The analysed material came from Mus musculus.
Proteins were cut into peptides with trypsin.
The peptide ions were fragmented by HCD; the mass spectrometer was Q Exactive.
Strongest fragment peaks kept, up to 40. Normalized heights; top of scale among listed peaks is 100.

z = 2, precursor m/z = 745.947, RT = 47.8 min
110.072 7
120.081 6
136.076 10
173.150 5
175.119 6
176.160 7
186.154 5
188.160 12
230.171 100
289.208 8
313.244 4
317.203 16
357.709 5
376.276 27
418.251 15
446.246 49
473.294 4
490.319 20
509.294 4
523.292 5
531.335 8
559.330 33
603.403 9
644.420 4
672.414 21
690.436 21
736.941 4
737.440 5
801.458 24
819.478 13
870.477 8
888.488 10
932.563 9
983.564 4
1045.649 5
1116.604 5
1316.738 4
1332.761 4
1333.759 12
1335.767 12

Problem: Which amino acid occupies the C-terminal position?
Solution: Lysine, K.

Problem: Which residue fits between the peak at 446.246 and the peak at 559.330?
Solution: gap=113.084; residue=leucine or isoleucine (L/I); residue mass=113.084

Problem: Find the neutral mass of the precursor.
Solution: Subtract 1.00728 from the m/z and multiply the result by 2: 1489.879 Da.

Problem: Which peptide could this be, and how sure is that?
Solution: {"[TMT6plex]-SELLESLNK[TMT6plex]": "99%"}

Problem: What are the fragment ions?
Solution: 230.171: intact tag | 446.246: b2 | 559.330: b3 | 376.276: y1 | 801.458: b5 | 690.436: y4 | 672.414: b4 | 490.319: y2 | 317.203: b1 | 418.251: a2 | 819.478: y5 | 888.488: b6 | 603.403: y3 | 932.563: y6 | 531.335: a3 | 289.208: a1 | 870.477: b6-H2O | 737.440: parent-H2O^2 iso1 | 1045.649: y7 | 473.294: y2-NH3 | 644.420: a4 | 983.564: b7-H2O | 736.941: parent-H2O^2

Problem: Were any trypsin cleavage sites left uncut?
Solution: Missed cleavages: none.